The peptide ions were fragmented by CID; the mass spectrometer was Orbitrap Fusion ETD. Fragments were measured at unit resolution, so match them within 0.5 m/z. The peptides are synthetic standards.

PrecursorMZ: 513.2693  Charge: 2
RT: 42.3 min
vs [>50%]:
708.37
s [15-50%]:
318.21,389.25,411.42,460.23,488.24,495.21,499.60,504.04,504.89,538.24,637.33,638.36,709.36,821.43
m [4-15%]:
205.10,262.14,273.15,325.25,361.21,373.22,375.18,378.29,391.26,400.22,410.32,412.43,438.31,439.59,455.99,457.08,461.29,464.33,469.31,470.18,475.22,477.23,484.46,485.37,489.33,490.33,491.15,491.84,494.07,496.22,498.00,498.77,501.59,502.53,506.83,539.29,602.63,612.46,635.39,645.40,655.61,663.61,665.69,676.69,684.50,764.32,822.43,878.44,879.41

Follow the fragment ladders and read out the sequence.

The precursor is at m/z 513.2693, its charge is 2+, and its neutral mass is 1024.524 Da.

The y ions, taken from the C-terminus, build up from water plus a proton (19.018):
y2 262.14: +243.12 = perhaps D + K/Q, or E + N, or G + W, or R + S (order unknown)
y3 391.26: +129.12 = E
y4 538.24: +146.98 = F
y5 637.33: +99.09 = V
y6 708.37: +71.04 = A
y7 821.43: +113.06 = L/I
y8 878.44: +57.01 = G
End of the y ladder to MH+: 147.09 = F

In the b series, reading runs from the N-terminus and begins at a proton (1.007):
b2 205.10: +204.09 = perhaps F + G, or G + M(+15.99) (order unknown)
b3 318.21: +113.11 = L/I
b4 389.25: +71.04 = A
b5 488.24: +98.99 = V
b6 635.39: +147.15 = F
b7 764.32: +128.93 = E
From the last b ion up to MH+ less water: 243.20 = perhaps D + K/Q, or E + N, or G + W, or R + S (order unknown)

These steps get as far as FGLAVFE{243.12}, leaving the gaps open. Leu and Ile weigh the same, so both are written L.

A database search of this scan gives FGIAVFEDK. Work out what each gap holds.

- DK: calculated 243.122, observed 243.12
The peptide's calculated mass is 1024.523 Da.

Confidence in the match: 0.99
Fragment ions: {"708.37": "y6+", "538.24": "y4+", "637.33": "y5+", "709.36": "y6+ 13C", "821.43": "y7+", "488.24": "b5+", "318.21": "b3+", "638.36": "y5+ 13C", "411.42": "y7++", "389.25": "b4+", "205.10": "b2+", "878.44": "y8+", "539.29": "y4+ 13C", "822.43": "y7+ 13C", "489.33": "b5+ 13C", "361.21": "a4+", "262.14": "y2+", "391.26": "y3+", "635.39": "b6+", "764.32": "b7+", "470.18": "b5-H2O+", "373.22": "y3-H2O+"}